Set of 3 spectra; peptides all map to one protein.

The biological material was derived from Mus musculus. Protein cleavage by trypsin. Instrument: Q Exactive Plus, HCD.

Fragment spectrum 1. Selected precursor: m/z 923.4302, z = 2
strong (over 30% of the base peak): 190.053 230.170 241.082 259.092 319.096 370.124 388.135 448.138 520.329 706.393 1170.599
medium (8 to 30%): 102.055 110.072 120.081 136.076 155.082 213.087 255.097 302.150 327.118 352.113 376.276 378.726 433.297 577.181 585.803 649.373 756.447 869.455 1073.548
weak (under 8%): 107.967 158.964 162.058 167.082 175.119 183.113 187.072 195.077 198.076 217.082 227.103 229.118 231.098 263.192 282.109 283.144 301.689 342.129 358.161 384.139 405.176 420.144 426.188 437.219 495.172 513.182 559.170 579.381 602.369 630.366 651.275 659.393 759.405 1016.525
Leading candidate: [+42.0106]-M[+15.9949]EEEVPGFYGESGK[+229.1629]
Chance of being right: 0.90
Runners-up: n/a
Identified fragments: y1 = 376.276 | y2 = 433.297 | y3 = 520.329 | y4 = 649.373 | y5 = 706.393 | y6 = 869.455 | y7 = 1016.525 | y8 = 1073.548 | y9 = 1170.599 | y9^2 = 585.803 | b1 = 190.053 | b2 = 319.096 | b3 = 448.138 | b4 = 577.181 | b2-CH4SO = 255.097 | b3-CH4SO = 384.139 | b4-CH4SO = 513.182 | b4-H2O = 559.170 | a1 = 162.058 | a3 = 420.144 | int. PG = 155.082 | int. GE = 187.072 | int. ES = 217.082 | int. EV = 229.118 | int. EE-CO = 231.098 | int. EE-H2O = 241.082 | int. EE = 259.092 | int. PGF = 302.150 | int. EEV = 358.161 | int. EEE-H2O = 370.124 | int. EEE = 388.135 | int. PGFYGE = 651.275 | imm E = 102.055 | imm F = 120.081 | imm Y = 136.076 | tag ion = 230.170

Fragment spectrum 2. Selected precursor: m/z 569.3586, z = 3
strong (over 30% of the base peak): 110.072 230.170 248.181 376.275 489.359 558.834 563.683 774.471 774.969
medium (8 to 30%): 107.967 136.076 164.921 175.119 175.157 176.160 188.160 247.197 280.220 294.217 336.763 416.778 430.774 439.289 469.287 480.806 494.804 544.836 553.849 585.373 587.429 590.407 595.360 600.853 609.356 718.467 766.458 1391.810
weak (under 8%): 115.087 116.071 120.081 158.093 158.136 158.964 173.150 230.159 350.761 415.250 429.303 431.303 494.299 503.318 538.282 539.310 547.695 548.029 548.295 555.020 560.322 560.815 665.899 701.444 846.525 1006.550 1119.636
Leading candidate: [+229.1629]-K[+229.1629]LC[+57.0215]QQTIK[+229.1629]
Chance of being right: 0.99
Runners-up: n/a
Identified fragments: y1 = 376.275 | y2 = 489.359 | y3 = 590.407 | y4 = 718.467 | y5 = 846.525 | y6 = 1006.550 | y7 = 1119.636 | y7^2 = 560.322 | b1 = 587.429 | b1^2 = 294.217 | b2^2 = 350.761 | b3^2 = 430.774 | b4^2 = 494.804 | b5^2 = 558.834 | b6^2 = 609.356 | b7^2 = 665.899 | y4-NH3 = 701.444 | y5-NH3^2 = 415.250 | parent-NH3^3 = 563.683 | tag ion = 230.170

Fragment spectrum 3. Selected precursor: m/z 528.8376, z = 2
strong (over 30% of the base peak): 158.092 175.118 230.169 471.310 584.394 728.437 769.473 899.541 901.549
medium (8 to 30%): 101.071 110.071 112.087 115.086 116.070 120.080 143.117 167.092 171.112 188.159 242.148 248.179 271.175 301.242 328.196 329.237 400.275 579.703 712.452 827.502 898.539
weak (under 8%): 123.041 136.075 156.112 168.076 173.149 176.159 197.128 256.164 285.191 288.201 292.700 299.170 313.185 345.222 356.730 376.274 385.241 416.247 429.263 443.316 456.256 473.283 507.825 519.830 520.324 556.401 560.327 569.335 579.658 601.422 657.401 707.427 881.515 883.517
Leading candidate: [+229.1629]-VAALQGIR
Chance of being right: 0.99
Runners-up: n/a
Identified fragments: y1 = 175.118 | y2 = 288.201 | y3 = 345.222 | y4 = 473.283 | y6 = 657.401 | y7 = 728.437 | b1 = 329.237 | b2 = 400.275 | b3 = 471.310 | b4 = 584.394 | b5 = 712.452 | b6 = 769.473 | y1-NH3 = 158.092 | y2-NH3 = 271.175 | y3-NH3 = 328.196 | y4-NH3 = 456.256 | y5-NH3 = 569.335 | a1 = 301.242 | a3 = 443.316 | a4 = 556.401 | parent-H2O^2 = 519.830 | parent-NH3^2 = 520.324 | int. GI-CO = 143.117 | int. GI = 171.112 | int. LQ = 242.148 | int. AAL = 256.164 | int. LQG = 299.170 | int. ALQ = 313.185 | imm Q = 101.071 | imm R-NH3 = 112.087 | tag ion = 230.169

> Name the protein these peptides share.
RCC1 and BTB domain-containing protein 2 (Rcbtb2, Q99LJ7).

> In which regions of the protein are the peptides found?
MEEEVPGFYGESGK (1-14), VAALQGIR (251-258), KLCQQTIK (477-484).

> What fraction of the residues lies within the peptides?
covered=30; length=551 residues; coverage=5%